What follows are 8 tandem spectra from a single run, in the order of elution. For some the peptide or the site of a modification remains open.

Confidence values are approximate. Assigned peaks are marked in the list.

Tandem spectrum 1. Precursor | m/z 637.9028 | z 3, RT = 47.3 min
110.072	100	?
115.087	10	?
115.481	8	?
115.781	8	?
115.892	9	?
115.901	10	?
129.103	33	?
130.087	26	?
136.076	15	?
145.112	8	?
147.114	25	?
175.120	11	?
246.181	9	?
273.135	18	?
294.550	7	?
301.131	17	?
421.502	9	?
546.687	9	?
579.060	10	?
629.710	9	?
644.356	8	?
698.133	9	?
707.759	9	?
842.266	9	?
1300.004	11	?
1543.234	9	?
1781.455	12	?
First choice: no peptide assigned
Measured neutral mass: 1910.687 Da

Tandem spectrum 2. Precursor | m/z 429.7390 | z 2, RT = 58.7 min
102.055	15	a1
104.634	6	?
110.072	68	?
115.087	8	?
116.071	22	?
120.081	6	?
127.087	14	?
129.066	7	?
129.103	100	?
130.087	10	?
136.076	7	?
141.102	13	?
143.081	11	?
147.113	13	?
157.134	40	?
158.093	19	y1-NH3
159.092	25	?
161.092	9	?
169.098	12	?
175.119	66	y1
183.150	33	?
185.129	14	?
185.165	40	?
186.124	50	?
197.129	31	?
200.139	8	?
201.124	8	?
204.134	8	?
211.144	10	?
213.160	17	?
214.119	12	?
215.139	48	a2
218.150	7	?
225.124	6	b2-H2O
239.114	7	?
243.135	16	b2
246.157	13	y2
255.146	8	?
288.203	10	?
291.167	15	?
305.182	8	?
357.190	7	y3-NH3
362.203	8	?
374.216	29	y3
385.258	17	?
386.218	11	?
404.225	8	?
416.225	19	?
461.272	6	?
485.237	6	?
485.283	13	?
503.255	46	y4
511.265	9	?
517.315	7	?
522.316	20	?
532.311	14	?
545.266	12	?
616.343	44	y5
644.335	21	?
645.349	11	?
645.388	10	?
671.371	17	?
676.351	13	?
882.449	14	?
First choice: ELLEQAR
Estimated confidence: 95%
Formula: C36H63N11O13
Precursor error: +3.2 ppm
Explained intensity: 26%
Bond coverage: 5 of 6
Measured neutral mass: 857.463 Da

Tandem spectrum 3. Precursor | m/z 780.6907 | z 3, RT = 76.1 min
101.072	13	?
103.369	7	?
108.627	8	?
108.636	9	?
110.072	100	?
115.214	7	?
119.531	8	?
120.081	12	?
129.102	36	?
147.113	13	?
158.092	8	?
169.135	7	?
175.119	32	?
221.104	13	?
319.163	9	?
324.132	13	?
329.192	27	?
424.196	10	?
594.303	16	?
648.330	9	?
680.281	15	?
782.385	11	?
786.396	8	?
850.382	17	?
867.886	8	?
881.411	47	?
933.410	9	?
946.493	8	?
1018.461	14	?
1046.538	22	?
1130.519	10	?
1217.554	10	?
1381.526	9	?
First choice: unidentified
Measured neutral mass: 2339.050 Da

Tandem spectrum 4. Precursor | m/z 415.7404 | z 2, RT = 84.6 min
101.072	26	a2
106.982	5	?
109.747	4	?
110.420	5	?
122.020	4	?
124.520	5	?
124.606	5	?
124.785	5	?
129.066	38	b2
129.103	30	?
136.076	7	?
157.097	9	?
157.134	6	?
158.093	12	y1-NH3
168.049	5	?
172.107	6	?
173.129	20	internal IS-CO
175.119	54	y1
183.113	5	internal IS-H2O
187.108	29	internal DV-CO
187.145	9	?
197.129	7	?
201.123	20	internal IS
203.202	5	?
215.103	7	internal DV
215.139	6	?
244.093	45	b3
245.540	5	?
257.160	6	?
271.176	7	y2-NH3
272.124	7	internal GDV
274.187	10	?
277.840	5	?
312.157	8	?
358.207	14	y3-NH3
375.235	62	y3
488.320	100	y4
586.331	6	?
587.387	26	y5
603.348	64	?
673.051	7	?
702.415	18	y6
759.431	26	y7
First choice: AGDVISIR
Estimated confidence: 60%
Next best: AGVDLTVR [30%]
The fragments do not clearly separate these candidates.
Measured neutral mass: 829.466 Da

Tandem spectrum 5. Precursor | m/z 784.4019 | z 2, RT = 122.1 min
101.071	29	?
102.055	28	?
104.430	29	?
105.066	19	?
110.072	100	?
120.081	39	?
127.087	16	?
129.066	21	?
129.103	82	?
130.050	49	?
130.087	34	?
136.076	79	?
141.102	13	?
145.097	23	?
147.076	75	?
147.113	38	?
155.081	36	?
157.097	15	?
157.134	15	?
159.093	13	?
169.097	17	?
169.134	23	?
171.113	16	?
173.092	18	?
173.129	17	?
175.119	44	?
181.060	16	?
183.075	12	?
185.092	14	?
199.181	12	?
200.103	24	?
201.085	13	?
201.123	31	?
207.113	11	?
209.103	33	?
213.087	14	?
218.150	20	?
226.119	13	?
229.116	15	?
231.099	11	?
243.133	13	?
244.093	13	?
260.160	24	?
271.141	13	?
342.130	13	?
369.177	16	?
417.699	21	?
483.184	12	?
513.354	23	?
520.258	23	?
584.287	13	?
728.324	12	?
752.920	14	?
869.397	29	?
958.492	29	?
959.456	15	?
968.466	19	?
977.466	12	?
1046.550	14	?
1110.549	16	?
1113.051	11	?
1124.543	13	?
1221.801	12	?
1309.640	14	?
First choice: not identified
Measured neutral mass: 1566.789 Da

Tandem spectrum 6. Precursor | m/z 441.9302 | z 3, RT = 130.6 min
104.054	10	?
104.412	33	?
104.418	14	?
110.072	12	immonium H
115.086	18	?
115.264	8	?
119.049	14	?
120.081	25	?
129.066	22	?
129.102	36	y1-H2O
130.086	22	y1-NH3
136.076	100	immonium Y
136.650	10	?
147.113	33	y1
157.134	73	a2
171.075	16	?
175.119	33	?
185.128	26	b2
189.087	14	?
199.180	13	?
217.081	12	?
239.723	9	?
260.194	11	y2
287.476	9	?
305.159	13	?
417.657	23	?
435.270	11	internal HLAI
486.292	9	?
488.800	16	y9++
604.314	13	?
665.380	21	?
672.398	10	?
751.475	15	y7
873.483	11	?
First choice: ALYPQGHLAILK
Estimated confidence: 90%
Formula: C63H102N16O15
Precursor error: -1.7 ppm
Explained intensity: 50%
Bond coverage: 5 of 11
Measured neutral mass: 1322.769 Da

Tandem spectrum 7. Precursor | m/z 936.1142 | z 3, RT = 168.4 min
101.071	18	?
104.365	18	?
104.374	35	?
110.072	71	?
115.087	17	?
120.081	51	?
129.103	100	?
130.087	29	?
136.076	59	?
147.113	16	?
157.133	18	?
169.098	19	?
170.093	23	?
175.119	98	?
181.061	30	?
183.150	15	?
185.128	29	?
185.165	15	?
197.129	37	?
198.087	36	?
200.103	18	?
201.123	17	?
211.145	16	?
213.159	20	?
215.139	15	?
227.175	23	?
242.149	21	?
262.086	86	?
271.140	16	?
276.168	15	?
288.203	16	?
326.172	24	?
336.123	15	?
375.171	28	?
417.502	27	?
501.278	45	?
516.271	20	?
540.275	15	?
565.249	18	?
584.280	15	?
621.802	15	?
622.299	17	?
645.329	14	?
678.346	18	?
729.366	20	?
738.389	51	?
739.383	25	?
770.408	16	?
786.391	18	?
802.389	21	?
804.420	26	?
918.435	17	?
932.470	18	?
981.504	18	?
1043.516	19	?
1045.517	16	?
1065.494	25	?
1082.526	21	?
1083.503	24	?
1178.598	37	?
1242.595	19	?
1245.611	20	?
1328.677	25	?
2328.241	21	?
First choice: no confident match
Measured neutral mass: 2805.321 Da

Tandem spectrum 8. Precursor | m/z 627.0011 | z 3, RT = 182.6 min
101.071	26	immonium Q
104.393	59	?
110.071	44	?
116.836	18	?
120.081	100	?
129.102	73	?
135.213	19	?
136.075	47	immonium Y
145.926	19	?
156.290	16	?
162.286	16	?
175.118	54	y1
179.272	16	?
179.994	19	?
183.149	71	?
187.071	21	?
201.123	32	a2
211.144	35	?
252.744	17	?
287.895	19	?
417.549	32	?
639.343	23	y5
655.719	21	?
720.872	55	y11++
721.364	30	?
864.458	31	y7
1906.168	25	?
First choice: IDPLYAWRPQSTYIR
Estimated confidence: 90%
Formula: C88H131N23O23
Precursor error: +1.4 ppm
Explained intensity: 29%
Bond coverage: 4 of 14
Measured neutral mass: 1877.981 Da

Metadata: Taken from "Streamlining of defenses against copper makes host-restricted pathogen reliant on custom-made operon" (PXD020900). organism=Bordetella bronchiseptica. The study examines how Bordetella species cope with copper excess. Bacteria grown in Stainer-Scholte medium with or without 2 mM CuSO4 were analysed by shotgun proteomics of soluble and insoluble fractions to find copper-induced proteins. Conditions of this sample: material: cells; medium: Stainer-Scholte medium. The proteins were cleaved with trypsin. Run on Q Exactive.